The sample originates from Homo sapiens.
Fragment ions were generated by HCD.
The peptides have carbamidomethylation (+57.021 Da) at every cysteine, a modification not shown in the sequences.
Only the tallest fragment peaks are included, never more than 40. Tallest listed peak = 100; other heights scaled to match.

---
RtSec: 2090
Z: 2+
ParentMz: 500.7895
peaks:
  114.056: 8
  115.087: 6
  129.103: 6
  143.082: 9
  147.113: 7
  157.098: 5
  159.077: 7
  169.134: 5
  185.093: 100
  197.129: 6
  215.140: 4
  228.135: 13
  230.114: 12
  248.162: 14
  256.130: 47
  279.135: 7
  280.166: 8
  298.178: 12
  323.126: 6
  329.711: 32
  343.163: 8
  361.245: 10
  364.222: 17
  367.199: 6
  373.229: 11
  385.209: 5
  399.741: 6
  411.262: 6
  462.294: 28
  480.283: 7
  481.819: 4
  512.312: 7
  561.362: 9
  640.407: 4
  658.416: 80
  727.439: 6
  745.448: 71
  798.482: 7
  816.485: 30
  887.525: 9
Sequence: [Acetyl]-AAASPVTLTK 99%
Molecular formula: C44H77N11O15
Error: +4.4 ppm
Intensity explained: 95%
Species: Homo sapiens
Neutral mass: 999.564 Da
Order taken from the database: none
Fragment assignments: 114.056: b1, 115.087: int AA-CO, 129.103: y1-H2O, 143.082: int AA, 147.113: y1, 157.098: a2, 159.077: int AS, 169.134: int PV-CO, 185.093: b2, 197.129: int PV, 215.140: int TL, 228.135: a3, 230.114: int AAS, 248.162: y2, 256.130: b3, 280.166: int PVT-H2O, 298.178: int PVT, 329.711: y6++, 343.163: b4, 361.245: y3, 364.222: y7-H2O++, 373.229: y7++, 385.209: int SPVT, 399.741: y8-H2O++, 411.262: int PVTL, 462.294: y4, 512.312: int PVTLT, 561.362: y5, 640.407: y6-H2O, 658.416: y6, 727.439: y7-H2O, 745.448: y7, 798.482: y8-H2O, 816.485: y8, 887.525: y9